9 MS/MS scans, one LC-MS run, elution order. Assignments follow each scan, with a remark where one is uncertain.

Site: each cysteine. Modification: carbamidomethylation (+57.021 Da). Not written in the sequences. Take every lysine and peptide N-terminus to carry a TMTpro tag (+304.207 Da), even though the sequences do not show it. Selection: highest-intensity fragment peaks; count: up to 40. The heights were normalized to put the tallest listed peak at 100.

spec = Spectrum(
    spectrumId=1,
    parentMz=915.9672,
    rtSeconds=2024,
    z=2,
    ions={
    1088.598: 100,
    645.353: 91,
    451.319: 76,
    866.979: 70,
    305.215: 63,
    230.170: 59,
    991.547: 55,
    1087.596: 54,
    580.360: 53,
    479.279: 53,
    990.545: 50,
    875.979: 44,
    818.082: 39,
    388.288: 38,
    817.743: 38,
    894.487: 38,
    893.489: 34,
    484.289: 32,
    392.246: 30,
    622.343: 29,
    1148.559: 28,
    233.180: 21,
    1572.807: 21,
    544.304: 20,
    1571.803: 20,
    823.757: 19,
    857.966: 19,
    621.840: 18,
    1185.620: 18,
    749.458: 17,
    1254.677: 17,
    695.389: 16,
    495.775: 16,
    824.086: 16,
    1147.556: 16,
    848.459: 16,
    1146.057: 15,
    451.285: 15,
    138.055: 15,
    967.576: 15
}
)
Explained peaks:
intact tag	305.215
b1	392.246
a2	451.285
y1	451.319
b2	479.279
y6++	495.775
y7++	544.304
y2	580.360
b4-H3PO4	645.353
y5	893.489
y5 isotope	894.487
y6	990.545
y6 isotope	991.547
y7	1087.596
y7 isotope	1088.598
Top candidate: SSPS(ph)PPPSEEK isolated at M+1
Match probability: 0.95
Modifications: phosphorylation on S4
Source protein: Sorting nexin-11 (SNX11, Q9Y5W9)
Residues whose order the peaks leave open: P3-S4, P7-E9

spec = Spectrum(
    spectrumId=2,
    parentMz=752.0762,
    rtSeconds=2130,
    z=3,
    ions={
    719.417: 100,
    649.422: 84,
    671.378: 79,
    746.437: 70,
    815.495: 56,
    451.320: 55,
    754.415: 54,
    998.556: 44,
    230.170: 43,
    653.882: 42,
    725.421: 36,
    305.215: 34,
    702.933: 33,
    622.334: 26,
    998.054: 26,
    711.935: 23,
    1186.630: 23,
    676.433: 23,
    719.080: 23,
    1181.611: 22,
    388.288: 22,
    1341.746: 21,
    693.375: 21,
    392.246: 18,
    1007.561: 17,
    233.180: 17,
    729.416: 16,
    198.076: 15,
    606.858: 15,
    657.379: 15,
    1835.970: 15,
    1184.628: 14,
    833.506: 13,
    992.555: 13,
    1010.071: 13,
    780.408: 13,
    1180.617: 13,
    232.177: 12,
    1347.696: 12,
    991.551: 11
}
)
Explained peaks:
intact tag	305.215
b1	392.246
y1	451.320
b6++	606.858
b3	622.334
y3	649.422
b7++	671.378
b4	693.375
precursor-H3PO4+++	719.417
int(SKEP)	746.437
b9-H3PO4++	754.415
b5	780.408
y5-H3PO4	815.495
b7	1341.746
Top candidate: STEASKEPS(ph)PTK
Match probability: 0.99
Modifications: phosphorylation on S9
Source protein: Protein bicaudal D homolog 1 (BICD1, Q96G01)
Residues whose order the peaks leave open: T2-E3, P8-S9, P10-T11

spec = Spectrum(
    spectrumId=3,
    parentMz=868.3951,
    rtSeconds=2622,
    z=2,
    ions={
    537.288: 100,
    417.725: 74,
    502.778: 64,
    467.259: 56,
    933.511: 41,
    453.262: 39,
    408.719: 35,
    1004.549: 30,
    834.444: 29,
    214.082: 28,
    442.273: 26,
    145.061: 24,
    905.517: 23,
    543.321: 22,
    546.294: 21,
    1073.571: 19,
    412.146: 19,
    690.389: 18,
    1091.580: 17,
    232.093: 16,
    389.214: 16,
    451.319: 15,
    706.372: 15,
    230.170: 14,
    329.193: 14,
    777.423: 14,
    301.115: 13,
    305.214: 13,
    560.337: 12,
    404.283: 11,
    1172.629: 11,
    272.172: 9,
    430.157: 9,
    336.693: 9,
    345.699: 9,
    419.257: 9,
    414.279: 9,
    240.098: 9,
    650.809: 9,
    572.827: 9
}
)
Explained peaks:
y2-H3PO4	145.061
y3-H3PO4	232.093
intact tag	305.214
a1	414.279
b1	442.273
b7++	502.778
b8-H2O++	537.288
b2	543.321
b8++	546.294
b3	690.389
b4	777.423
b5	834.444
a6	905.517
b6	933.511
b7	1004.549
b8-H2O	1073.571
b8	1091.580
b9-H2O	1172.629
Top candidate: HTFSGVASVESSS(ph)G
Match probability: 0.75
Other contenders: HTFSGVASVESS(ph)SG, 0.15; HTFSGVASVES(ph)SSG, 0.10
These differ only in where the modification sits.
Source protein: Alpha-2-HS-glycoprotein (AHSG, P12763)

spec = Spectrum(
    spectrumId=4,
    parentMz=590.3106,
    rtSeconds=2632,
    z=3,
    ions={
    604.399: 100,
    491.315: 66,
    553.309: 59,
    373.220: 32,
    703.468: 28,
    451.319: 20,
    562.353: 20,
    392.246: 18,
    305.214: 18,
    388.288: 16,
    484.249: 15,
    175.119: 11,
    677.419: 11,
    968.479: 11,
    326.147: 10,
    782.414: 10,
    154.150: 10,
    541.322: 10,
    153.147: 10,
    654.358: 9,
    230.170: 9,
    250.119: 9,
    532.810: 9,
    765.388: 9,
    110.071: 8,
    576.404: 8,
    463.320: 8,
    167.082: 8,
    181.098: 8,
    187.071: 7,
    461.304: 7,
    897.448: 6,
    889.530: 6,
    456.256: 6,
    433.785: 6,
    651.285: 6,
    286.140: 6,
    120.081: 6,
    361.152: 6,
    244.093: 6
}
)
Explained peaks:
y1	175.119
int(AD)	187.071
int(DQ)	244.093
int(VAD)	286.140
intact tag	305.214
y5++	326.147
y3	373.220
b1	392.246
y4-H3PO4	456.256
a2	463.320
b2	491.315
y5-H3PO4	553.309
a3	576.404
b3	604.399
y5	651.285
y6-H3PO4	654.358
b4	703.468
y7-H3PO4	782.414
b6	889.530
y8-H3PO4	897.448
y9-H3PO4	968.479
Top candidate: SVIVADQTPT(ph)PTR
Match probability: 0.98
Modifications: phosphorylation on T10
Source protein: Cyclic AMP-dependent transcription factor ATF-2 (ATF2, P15336)
Residues whose order the peaks leave open: A5-D6, Q7-T8, P9-T10, P11-T12

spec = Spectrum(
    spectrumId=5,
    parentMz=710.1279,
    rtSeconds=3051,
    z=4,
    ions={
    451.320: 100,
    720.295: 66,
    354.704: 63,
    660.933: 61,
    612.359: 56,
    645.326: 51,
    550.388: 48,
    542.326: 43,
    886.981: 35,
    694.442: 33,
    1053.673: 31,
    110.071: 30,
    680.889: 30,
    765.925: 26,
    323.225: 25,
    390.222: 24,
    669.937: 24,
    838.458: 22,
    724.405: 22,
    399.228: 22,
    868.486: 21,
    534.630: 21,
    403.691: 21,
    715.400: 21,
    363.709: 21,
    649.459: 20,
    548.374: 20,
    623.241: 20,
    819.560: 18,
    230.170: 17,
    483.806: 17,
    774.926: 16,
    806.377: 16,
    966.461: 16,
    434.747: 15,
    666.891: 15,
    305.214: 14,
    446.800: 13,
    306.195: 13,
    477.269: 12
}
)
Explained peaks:
H immonium	110.071
intact tag	305.214
y1	451.320
b3-H3PO4	542.326
y2	550.388
int(PGTDHD)	623.241
y3	649.459
b5-H2O	806.377
y5	819.560
y13++	838.458
b7-H3PO4	868.486
y14++	886.981
b7	966.461
y7	1053.673
Top candidate: PAS(ph)PSAAVPPGTDHDPHGLVVK
Match probability: 0.90
Modifications: phosphorylation on S3
Source protein: Rho GTPase-activating protein 29 (ARHGAP29, Q52LW3)
Residues whose order the peaks leave open: P1-A7, P10-D15, P16-H17, G18-L19

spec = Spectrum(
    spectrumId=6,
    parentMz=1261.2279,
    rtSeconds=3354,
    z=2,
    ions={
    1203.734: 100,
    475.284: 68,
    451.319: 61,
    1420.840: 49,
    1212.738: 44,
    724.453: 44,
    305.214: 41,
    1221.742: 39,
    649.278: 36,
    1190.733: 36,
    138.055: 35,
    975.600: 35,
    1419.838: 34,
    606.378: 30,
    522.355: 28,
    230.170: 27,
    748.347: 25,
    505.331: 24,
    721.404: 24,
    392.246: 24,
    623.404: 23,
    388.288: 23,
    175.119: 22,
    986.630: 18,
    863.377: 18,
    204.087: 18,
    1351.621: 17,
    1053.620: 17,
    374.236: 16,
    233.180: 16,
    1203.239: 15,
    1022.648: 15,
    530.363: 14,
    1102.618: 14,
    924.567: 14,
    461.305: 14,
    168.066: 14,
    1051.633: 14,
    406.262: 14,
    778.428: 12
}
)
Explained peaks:
intact tag	305.214
b1	406.262
y1	451.319
b2-H3PO4	475.284
y2-NH3	505.331
y2	522.355
y3-NH3	606.378
y3	623.404
y4	724.453
y6	924.567
y7	1053.620
b4	1102.618
y11	1419.838
y11 isotope	1420.840
Top candidate: TS(ph)PKPAVVETVTTAK
Match probability: 0.99
Modifications: phosphorylation on S2
Source protein: Methionine--tRNA ligase, cytoplasmic (MARS1, P56192)
Residues whose order the peaks leave open: S2-K4, P5-V8, T10-V11

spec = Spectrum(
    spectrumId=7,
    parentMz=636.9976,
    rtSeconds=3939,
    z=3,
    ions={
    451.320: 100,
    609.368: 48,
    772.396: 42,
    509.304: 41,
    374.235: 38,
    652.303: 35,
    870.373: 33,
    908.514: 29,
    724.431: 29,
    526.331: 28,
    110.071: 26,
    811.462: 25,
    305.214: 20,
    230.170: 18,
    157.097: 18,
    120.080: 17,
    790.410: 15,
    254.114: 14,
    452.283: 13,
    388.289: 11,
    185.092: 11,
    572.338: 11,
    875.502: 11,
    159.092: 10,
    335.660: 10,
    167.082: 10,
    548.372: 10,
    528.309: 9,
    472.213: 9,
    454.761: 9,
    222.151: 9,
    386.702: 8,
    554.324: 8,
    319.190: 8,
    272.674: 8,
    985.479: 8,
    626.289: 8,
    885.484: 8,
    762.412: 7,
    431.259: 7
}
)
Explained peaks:
W immonium	159.092
intact tag	305.214
y1	451.320
y5++	454.761
b1	472.213
b3-H3PO4	572.338
b3-H2O	652.303
y3	724.431
b5-H3PO4	790.410
y4	811.462
b5-H2O	870.373
y5	908.514
Top candidate: S(ph)PTMSLPSSWK
Match probability: 0.99
Modifications: phosphorylation on S1
Source protein: Synaptopodin (SYNPO, Q8N3V7)
Residues whose order the peaks leave open: P2-L6, S9-W10

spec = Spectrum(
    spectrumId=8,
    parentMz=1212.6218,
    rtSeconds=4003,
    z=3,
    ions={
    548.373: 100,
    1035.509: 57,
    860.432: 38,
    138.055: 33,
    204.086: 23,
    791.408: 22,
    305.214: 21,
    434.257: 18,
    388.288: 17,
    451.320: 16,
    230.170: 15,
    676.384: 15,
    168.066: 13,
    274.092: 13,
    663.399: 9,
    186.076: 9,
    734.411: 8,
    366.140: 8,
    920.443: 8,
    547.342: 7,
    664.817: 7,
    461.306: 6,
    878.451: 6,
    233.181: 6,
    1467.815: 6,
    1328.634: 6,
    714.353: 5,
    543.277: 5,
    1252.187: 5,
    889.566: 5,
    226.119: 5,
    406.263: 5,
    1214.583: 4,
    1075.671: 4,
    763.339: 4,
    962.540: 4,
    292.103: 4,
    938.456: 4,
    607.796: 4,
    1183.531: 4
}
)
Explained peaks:
int(PQ)	226.119
intact tag	305.214
a1	406.263
b1	434.257
y1	451.320
b2	547.342
y2	548.373
y3	663.399
b3	676.384
y7++	734.411
b4	791.408
b5-H3PO4	860.432
y5-H2O	920.443
y5	938.456
y11++	962.540
y6	1035.509
b7	1183.531
b8-H3PO4	1214.583
b9-H3PO4	1328.634
y7	1467.815
Top candidate: ELEDS(ph)PQENVSVTEIIKPCDDPK isolated at M+1
Match probability: 0.99
Modifications: phosphorylation on S5
Source protein: DnaJ homolog subfamily C member 21 (DNAJC21, Q5F1R6)
Residues whose order the peaks leave open: S5-Q7, E8-V12, T13-I16, C19-D20

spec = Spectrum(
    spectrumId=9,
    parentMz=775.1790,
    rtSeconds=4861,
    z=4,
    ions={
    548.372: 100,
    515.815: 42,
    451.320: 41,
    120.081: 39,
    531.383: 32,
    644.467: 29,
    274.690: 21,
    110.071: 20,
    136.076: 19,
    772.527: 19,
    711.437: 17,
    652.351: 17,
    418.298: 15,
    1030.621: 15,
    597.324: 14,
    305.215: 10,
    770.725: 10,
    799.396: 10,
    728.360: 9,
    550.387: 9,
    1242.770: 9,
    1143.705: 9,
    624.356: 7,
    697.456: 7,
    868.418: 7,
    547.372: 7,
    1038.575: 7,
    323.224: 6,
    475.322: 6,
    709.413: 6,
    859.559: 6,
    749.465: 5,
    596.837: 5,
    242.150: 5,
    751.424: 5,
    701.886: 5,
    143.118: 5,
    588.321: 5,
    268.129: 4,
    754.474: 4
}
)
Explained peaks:
F immonium	120.081
Y immonium	136.076
int(IQ)	242.150
y2++	274.690
intact tag	305.215
b1	418.298
y1	451.320
b2	531.383
y2	548.372
b3	644.467
y3	711.437
b4	772.527
b5	859.559
b7	1030.621
b8	1143.705
b9	1242.770
Top candidate: LIIQSNGLVTTT(ph)PTSSQFLYPK isolated at M+1
Match probability: 0.40
Other contenders: LIIQSNGLVTTTPTSS(ph)QFLYPK isolated at M+1, 0.15; LIIQSNGLVTTTPTS(ph)SQFLYPK isolated at M+1, 0.15; LIIQSNGLVTT(ph)TPTSSQFLYPK isolated at M+1, 0.10
These differ only in where the modification sits.

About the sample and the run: The biological source of the sample is Homo sapiens. The study asks how 3D spheroid culture, which mimics malignant peritoneal effusion, changes the proteome and phosphoproteome of high grade endometrial carcinoma cells, and whether the kinase MAPK14 (p38a) is needed for these changes. Wild type and MAPK14 knockout HEC-50B cells were grown as 2D monolayers or 3D spheroids for 12 days in biological triplicate, then TMTpro 16plex labelled and pooled. These runs are the phosphopeptide-enriched fractions of the pooled plex. Sample details: strain: HEC-50B; material: cells; time: 12 days culture; extract: phosphopeptides (Fe-NTA enrichment); mixed conditions: wild type and MAPK14 knockout, 2D monolayer and 3D spheroid; fraction: 1. Digested with trypsin. Instrument and fragmentation method: Orbitrap Exploris 480, HCD.